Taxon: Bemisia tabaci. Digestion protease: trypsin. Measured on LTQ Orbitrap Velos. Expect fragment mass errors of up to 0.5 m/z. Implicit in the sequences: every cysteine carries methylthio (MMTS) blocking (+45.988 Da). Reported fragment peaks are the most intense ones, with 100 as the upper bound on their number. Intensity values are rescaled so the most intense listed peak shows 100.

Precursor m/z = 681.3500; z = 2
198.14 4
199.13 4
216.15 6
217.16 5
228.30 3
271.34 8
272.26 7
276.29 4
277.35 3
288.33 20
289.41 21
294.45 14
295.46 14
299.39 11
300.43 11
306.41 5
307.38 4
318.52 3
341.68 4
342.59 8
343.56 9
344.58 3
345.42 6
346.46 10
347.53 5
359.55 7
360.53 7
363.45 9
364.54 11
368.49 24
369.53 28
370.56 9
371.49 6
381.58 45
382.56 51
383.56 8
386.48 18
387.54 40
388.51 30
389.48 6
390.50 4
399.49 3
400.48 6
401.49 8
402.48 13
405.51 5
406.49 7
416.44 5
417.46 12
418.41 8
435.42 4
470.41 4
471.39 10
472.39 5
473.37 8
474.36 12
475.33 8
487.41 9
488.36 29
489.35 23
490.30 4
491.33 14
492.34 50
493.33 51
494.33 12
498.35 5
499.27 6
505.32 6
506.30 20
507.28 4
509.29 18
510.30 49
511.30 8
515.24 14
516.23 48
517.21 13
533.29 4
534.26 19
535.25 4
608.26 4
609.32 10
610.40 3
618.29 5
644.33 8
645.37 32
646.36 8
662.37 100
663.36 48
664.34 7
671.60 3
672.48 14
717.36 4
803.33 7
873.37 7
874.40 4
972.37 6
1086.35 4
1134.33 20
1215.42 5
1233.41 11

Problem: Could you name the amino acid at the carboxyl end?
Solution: That is lysine (K).

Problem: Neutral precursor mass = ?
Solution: 1360.685 Da = 2 × (m/z − 1.00728).

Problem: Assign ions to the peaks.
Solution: 276.29 -> y2+, 618.29 -> y5+, 717.36 -> y6+, 1134.33 -> y11+, 1233.41 -> y12+, 228.30 -> b2+, 516.23 -> b6+, 645.37 -> b7+, 873.37 -> b9+, 972.37 -> b10+, 498.35 -> b6-H2O+, 499.27 -> b6-NH3+, 672.48 -> precursor-H2O++, 517.21 -> b6+ isotope, 646.36 -> b7+ isotope, 874.40 -> b9+ isotope

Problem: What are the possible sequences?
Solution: KVGGSSEVEVNEK
Match confidence: 99%

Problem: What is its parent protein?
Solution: Heat shock protein 60 (BEMITA_LOCUS8461, A0A7S5HG04), residues 403 to 415.

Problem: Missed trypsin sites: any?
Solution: 1, namely after K1.

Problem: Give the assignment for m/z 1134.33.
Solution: The ion y11+ accounts for m/z 1134.33: the last 11 residues (GGSSEVEVNEK), charge 1+.

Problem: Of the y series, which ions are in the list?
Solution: y2, y5, y6, y11 and y12.